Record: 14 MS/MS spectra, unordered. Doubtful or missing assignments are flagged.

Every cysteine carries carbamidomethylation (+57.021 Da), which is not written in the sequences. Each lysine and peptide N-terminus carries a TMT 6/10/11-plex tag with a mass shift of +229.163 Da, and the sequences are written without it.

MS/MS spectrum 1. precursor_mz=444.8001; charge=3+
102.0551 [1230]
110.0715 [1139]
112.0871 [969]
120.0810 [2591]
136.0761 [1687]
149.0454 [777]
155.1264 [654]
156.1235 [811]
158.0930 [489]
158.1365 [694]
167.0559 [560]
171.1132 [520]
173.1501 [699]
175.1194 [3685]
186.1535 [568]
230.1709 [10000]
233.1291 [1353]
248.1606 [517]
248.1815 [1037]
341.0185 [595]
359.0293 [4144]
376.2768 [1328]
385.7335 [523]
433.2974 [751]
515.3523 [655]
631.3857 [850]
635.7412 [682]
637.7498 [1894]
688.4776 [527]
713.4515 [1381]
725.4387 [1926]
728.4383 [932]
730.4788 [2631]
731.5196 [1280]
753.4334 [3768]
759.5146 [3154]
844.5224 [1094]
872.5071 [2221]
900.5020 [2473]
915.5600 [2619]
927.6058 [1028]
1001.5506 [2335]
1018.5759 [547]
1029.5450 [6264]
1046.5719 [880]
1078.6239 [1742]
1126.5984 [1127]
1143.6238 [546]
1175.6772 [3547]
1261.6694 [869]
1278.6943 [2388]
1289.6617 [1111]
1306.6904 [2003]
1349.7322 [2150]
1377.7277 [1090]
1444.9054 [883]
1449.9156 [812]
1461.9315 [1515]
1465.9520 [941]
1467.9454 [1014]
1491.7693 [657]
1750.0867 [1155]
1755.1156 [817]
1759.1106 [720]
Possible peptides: unassigned

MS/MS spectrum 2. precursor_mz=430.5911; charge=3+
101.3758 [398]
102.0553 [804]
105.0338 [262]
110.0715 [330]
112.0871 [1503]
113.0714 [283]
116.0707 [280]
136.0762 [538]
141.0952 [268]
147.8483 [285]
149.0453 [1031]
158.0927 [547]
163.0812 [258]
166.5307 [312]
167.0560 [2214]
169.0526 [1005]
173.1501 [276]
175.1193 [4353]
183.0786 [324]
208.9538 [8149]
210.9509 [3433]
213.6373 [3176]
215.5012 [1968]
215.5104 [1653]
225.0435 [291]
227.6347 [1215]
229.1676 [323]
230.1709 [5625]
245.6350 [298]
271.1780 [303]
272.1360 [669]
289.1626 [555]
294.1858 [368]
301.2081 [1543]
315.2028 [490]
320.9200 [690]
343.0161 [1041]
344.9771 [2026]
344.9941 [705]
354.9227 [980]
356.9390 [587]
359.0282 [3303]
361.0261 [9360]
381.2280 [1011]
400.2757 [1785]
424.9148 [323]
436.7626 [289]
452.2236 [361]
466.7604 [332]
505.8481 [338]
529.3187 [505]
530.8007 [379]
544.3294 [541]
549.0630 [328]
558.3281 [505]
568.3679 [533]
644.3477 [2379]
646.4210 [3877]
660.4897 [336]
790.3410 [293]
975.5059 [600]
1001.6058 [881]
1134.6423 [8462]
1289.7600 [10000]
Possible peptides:
  AVEDKNR (confidence 0.90)
Calculated mass: 1288.7505 Da | Mass error: +0.8 ppm | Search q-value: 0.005
Fragment ions:
imm E: 102.0553
imm R-NH3: 112.0871
y1-NH3+: 158.0927
y1+: 175.1193
whole tag: 230.1709
y2-NH3+: 272.1360
y2+: 289.1626
b1+: 301.2081
y3-NH3++: 315.2028
y4++: 381.2280
b2+: 400.2757
precursor-NH3+++: 424.9148
b3+: 529.3187
b6++: 558.3281
b4+: 644.3477
y3+: 646.4210
b5+: 1001.6058
precursor+: 1289.7600

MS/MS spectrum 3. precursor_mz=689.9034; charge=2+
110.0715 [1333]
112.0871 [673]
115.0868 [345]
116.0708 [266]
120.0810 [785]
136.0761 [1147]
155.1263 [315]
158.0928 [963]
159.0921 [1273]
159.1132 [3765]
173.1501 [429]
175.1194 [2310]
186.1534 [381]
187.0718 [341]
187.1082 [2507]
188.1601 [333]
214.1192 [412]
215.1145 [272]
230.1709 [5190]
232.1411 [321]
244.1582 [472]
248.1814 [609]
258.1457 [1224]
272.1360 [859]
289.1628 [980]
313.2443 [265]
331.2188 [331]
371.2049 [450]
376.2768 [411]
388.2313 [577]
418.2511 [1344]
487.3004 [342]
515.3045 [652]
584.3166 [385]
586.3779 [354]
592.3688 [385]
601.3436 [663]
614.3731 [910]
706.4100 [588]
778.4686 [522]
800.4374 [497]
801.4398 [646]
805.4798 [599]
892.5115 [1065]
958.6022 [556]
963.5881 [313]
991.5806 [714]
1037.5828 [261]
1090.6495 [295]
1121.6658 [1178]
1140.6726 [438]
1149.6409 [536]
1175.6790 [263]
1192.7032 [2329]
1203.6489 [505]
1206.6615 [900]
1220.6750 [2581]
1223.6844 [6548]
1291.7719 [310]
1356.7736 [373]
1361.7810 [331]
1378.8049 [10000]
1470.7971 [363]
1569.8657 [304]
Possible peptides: not identified

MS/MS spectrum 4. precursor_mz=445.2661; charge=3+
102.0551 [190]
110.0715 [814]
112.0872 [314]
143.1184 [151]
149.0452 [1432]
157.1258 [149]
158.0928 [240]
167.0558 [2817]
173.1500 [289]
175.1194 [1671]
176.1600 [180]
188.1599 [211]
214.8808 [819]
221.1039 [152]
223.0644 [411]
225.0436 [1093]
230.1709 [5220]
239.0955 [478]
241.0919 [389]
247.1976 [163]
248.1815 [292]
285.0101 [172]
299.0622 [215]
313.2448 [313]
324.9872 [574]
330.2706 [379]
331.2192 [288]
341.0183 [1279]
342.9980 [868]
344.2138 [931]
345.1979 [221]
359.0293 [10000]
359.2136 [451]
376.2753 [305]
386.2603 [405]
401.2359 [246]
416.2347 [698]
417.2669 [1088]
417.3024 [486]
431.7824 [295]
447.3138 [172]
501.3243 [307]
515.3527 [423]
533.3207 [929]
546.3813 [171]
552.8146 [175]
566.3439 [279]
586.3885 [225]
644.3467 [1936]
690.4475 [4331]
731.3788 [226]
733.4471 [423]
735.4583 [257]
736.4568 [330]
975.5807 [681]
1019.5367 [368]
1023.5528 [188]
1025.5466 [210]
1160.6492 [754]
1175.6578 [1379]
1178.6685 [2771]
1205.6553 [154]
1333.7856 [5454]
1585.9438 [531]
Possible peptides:
  EGLDSAKR (confidence 0.75)
  other (confidence 0.25)
Fragment ions:
imm E: 102.0551
imm R-NH3: 112.0872
y1-NH3+: 158.0928
y1+: 175.1194
whole tag: 230.1709
a1+: 331.2192
b1+: 359.2136
b2+: 416.2347
a3+: 501.3243
y2-NH3+: 515.3527
y3-NH3+: 586.3885
b4+: 644.3467
y4+: 690.4475
b5+: 731.3788
y7+: 975.5807
precursor+: 1333.7856

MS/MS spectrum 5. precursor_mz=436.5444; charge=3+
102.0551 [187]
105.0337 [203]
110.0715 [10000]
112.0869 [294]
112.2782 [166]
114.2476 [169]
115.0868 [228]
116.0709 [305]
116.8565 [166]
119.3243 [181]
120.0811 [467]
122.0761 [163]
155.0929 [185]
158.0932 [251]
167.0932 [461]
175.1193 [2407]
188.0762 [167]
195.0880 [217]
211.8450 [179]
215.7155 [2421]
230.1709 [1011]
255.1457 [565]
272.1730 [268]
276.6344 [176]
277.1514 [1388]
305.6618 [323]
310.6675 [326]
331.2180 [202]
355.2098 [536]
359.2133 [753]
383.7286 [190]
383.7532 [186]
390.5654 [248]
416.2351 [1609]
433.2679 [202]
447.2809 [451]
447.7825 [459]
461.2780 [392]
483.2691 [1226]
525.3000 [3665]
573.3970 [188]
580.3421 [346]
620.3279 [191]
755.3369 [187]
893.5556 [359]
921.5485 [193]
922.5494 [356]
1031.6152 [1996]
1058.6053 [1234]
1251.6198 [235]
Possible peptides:
  EGHGSSSFDR (confidence 0.40)
  other (confidence 0.60)
Fragment ions:
imm E: 102.0551
imm H: 110.0715
imm R-NH3: 112.0869
imm F: 120.0811
y1-NH3+: 158.0932
internal GH-CO: 167.0932
y1+: 175.1193
internal GH: 195.0880
whole tag: 230.1709
b3++: 277.1514
b4++: 305.6618
a1+: 331.2180
b1+: 359.2133
b2+: 416.2351
a3+: 525.3000
y7+: 755.3369

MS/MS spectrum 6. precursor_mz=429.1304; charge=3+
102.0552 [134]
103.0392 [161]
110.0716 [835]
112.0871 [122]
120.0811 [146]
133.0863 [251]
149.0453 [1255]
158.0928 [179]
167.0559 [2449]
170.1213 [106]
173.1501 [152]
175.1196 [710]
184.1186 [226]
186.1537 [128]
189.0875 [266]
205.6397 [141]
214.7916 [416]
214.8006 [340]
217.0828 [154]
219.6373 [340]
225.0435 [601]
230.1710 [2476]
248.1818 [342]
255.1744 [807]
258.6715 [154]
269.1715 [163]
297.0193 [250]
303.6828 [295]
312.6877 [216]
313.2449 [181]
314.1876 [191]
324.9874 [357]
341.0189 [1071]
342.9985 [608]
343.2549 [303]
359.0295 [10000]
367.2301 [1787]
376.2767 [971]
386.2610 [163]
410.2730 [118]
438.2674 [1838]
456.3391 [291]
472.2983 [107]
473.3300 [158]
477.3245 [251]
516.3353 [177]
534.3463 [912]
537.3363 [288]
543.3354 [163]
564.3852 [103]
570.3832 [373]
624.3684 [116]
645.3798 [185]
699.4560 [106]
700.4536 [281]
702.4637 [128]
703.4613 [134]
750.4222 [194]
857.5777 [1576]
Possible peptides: no peptide assigned

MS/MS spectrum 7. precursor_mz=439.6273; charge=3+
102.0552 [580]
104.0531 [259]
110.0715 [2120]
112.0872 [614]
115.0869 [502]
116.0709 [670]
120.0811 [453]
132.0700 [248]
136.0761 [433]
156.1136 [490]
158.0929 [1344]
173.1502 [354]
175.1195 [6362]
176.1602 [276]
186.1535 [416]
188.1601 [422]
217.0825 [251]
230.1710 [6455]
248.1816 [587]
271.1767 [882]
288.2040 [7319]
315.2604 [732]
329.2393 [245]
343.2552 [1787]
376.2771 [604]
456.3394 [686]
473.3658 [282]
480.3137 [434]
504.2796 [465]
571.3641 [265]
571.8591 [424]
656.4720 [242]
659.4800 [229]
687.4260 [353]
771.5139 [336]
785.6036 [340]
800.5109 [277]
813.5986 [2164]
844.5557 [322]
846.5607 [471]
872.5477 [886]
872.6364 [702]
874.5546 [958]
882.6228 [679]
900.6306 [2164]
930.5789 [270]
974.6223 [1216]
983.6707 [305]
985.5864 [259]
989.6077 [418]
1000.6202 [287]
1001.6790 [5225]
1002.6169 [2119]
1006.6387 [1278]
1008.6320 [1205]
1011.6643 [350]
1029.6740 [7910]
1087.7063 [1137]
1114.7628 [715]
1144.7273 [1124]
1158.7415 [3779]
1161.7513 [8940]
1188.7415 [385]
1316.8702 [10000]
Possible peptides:
  LLKSEIR (confidence 0.90)
Calculated mass: 1315.8593 Da | Mass error: +0.6 ppm | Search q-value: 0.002
Fragment ions:
imm E: 102.0552
imm R-NH3: 112.0872
y1-NH3+: 158.0929
y1+: 175.1195
whole tag: 230.1710
y2-NH3+: 271.1767
y2+: 288.2040
a1+: 315.2604
b1+: 343.2552
b2+: 456.3394
y4+: 504.2796
internal LKSE: 687.4260
a3+: 785.6036
b3+: 813.5986
a4+: 872.6364
b4-H2O+: 882.6228
b4+: 900.6306
y6+: 974.6223
a5+: 1001.6790
b5-H2O+: 1011.6643
b5+: 1029.6740
precursor+: 1316.8702

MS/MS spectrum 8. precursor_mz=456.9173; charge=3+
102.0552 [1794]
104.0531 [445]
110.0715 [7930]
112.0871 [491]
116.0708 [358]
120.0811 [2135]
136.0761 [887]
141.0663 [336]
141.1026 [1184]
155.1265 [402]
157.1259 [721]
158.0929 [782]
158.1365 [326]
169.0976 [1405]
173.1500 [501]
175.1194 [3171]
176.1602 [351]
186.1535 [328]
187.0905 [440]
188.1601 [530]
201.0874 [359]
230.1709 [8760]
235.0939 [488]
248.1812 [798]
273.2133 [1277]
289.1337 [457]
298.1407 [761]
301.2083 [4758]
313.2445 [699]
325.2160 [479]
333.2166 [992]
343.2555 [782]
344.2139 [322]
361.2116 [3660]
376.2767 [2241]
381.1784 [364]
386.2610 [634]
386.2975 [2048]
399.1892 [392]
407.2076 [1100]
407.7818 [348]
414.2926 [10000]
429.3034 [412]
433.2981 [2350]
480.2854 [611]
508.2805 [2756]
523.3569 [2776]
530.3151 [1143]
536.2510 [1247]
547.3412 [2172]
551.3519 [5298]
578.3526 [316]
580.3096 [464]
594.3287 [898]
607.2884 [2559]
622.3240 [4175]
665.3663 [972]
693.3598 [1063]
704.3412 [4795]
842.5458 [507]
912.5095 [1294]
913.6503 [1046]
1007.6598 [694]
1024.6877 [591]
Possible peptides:
  MFNAENGK (confidence 0.99)
Calculated mass: 1367.7273 Da | Mass error: +2.0 ppm | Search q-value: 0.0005
Fragment ions:
imm E: 102.0552
imm M: 104.0531
imm F: 120.0811
whole tag: 230.1709
a1+: 333.2166
b1+: 361.2116
y1+: 376.2767
y2+: 433.2981
a2+: 480.2854
b2+: 508.2805
y3-NH3+: 530.3151
y3+: 547.3412
a3+: 594.3287
b3+: 622.3240
a4+: 665.3663
b4+: 693.3598

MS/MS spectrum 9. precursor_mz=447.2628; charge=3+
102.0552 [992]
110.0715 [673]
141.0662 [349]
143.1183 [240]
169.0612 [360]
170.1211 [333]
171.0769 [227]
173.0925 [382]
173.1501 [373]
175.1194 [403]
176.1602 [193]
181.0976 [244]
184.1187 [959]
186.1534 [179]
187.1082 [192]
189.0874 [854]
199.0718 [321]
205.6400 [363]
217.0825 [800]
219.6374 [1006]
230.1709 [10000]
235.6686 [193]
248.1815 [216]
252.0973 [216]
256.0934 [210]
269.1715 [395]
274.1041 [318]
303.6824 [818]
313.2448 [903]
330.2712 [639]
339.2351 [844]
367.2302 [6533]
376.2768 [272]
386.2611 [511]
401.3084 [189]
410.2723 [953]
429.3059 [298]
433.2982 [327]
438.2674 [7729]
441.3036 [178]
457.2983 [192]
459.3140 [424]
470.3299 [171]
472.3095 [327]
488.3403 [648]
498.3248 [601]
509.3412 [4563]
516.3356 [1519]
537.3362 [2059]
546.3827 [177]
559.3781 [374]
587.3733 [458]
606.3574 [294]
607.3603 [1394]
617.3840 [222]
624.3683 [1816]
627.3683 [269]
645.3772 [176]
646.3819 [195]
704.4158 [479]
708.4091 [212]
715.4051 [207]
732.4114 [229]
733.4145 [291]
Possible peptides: unidentified

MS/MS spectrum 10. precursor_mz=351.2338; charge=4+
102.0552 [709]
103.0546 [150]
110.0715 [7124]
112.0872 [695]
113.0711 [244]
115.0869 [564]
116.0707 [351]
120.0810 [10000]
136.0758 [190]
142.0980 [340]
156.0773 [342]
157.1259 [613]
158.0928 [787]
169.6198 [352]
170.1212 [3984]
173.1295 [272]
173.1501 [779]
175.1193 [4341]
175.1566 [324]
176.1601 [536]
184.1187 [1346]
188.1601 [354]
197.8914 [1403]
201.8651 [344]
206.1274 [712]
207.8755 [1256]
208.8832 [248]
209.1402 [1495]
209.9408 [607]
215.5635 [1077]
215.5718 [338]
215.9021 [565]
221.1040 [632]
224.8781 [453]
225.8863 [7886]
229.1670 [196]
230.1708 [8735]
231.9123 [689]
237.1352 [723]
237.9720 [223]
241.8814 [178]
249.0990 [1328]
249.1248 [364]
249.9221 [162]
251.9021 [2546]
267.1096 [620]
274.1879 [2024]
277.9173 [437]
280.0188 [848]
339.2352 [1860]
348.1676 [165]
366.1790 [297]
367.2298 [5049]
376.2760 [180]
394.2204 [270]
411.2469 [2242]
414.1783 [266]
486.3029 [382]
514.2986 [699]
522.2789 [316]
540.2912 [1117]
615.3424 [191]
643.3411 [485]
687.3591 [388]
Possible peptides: unknown

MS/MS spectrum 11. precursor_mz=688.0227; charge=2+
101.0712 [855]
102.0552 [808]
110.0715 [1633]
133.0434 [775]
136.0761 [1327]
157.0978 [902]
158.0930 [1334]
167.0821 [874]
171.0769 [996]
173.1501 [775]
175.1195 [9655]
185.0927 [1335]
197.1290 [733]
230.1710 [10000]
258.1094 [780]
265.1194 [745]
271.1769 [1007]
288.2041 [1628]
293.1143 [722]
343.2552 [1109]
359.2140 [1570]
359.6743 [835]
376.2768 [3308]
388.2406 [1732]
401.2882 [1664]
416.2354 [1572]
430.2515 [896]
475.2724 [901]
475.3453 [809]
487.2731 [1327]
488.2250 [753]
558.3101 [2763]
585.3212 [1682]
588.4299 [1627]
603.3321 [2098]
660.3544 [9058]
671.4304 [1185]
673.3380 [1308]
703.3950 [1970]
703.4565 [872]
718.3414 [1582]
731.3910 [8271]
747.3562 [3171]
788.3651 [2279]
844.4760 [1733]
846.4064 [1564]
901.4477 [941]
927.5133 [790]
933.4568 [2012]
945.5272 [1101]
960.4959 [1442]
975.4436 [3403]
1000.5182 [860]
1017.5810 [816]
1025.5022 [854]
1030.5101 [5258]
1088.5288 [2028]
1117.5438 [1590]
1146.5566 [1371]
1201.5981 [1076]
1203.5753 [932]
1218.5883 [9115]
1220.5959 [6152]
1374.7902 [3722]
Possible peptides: no reliable match

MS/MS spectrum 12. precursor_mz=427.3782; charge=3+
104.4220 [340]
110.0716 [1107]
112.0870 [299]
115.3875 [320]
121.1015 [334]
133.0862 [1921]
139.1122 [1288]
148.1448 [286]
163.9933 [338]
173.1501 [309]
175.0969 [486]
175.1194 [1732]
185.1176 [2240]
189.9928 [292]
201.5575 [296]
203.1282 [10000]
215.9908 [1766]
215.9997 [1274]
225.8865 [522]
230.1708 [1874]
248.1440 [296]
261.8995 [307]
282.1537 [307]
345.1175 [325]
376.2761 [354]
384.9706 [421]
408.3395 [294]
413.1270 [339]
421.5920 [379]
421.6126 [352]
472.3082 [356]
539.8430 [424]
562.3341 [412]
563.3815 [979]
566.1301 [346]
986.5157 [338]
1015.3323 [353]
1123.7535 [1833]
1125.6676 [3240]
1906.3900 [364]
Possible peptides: unassigned

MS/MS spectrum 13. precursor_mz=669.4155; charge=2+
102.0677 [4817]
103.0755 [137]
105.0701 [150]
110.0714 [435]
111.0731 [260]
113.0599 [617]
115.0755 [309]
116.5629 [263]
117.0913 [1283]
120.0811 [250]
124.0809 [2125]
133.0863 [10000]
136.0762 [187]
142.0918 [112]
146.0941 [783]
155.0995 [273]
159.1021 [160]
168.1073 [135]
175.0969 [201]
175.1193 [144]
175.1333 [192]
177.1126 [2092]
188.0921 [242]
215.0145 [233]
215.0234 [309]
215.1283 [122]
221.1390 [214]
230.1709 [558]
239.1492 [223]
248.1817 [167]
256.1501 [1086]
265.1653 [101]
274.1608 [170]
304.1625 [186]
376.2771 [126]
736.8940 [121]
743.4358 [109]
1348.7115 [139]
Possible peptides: unidentified

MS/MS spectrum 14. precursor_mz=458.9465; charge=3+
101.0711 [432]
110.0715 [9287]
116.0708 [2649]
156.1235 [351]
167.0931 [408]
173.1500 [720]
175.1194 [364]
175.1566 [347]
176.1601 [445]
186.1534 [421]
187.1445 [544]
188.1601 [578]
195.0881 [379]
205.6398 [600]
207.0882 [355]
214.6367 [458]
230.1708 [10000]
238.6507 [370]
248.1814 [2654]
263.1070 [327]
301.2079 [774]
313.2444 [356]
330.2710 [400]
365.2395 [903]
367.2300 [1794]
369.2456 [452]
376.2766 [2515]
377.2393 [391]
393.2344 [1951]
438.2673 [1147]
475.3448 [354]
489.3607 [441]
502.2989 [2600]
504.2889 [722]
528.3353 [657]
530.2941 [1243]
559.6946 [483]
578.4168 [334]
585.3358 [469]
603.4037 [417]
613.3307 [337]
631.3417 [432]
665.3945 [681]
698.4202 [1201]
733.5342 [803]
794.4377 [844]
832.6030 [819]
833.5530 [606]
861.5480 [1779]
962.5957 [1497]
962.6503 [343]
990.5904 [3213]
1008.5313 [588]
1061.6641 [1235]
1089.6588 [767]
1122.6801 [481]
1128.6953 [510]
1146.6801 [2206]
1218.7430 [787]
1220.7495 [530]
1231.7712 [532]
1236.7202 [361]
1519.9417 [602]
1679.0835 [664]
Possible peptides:
  HHKEVGLP (confidence 0.95)
Calculated mass: 1373.8185 Da | Mass error: -0.6 ppm | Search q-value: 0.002
Fragment ions:
imm H: 110.0715
y1+: 116.0708
whole tag: 230.1708
b1+: 367.2300
b2+: 504.2889
a3+: 833.5530
b3+: 861.5480
a4+: 962.5957
b4+: 990.5904
a5+: 1061.6641
b5+: 1089.6588
b6+: 1146.6801

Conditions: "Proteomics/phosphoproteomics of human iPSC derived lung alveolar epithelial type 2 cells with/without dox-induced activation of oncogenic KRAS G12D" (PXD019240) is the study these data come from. Sample organism: Homo sapiens. The proteins had been digested by trypsin. Spectra from Q Exactive HF-X. Where isotope peaks gave a fragment's charge, it was converted to its singly charged m/z.